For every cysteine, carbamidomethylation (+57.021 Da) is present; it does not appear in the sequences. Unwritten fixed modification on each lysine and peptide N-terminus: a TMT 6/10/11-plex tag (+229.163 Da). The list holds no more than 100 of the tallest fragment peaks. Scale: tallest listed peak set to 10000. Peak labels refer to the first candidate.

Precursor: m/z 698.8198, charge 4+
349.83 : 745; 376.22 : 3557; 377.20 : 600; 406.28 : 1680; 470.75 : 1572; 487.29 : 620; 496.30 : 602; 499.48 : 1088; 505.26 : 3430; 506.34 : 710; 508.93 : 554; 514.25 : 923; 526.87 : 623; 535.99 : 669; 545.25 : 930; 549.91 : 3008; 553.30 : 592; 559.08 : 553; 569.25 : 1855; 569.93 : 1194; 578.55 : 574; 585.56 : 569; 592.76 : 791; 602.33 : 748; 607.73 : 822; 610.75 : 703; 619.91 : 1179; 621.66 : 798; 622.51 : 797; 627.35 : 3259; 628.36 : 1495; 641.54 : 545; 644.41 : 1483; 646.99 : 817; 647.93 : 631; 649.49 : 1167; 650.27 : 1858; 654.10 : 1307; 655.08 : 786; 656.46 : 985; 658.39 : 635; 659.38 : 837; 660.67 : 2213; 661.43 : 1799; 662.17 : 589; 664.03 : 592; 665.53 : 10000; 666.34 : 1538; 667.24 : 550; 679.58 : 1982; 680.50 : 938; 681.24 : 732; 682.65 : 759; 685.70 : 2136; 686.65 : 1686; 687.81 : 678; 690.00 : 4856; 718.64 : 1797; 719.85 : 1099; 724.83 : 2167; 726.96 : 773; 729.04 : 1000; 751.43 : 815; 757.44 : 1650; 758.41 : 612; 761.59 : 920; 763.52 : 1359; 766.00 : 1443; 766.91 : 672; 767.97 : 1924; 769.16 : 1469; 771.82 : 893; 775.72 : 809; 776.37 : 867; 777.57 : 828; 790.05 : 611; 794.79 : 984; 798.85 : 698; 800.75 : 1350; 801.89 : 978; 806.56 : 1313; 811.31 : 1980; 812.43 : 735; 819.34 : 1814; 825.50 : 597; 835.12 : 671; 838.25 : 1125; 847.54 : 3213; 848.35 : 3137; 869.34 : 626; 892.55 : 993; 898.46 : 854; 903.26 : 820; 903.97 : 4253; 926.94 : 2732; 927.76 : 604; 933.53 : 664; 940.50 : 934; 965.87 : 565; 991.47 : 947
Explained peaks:
- 376.22: y1
- 377.20: y1 iso1
- 505.26: y2
- 506.34: y2 iso1
- 514.25: b3
- 549.91: b9²⁺
- 627.35: b4
- 628.36: b4 iso1
- 679.58: b12²⁺
- 729.04: b13²⁺
- 775.72: y11²⁺
- 798.85: y13-H3PO4²⁺
- 819.34: y12²⁺
- 847.54: y13²⁺
- 898.46: y14²⁺
- 926.94: y15²⁺
- 940.50: b7
- 991.47: y6 or y16²⁺
Best candidate: NGILAIEGTGSDVDDDM[Oxidation]S[Phospho]GDEK (favoured, 70%); NGILAIEGTGS[Phospho]DVDDDM[Oxidation]SGDEK (outside chance, 25%)
Protein: Ubiquitin carboxyl-terminal hydrolase 9X (USP9X, Q93008) | Species: Homo sapiens

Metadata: The sample comes from Homo sapiens. Lysates reduced, alkylated, methanol/chloroform precipitated, LysC/trypsin digested, TMT10plex labelled, pooled; Fe-NTA phosphopeptide enrichment; nanoLC C18 Orbitrap, SPS-MS3 (HCD) and a second HCD-MS2 ion-trap analysis. Sample details: material: liver biopsy; clinical group: chronic hepatitis C virus infection; treatment: before and after direct-acting antiviral therapy mixed in TMT plex. The experiment used Orbitrap Fusion as its mass spectrometer. Fragment masses are of low resolution, good to about 0.5 m/z.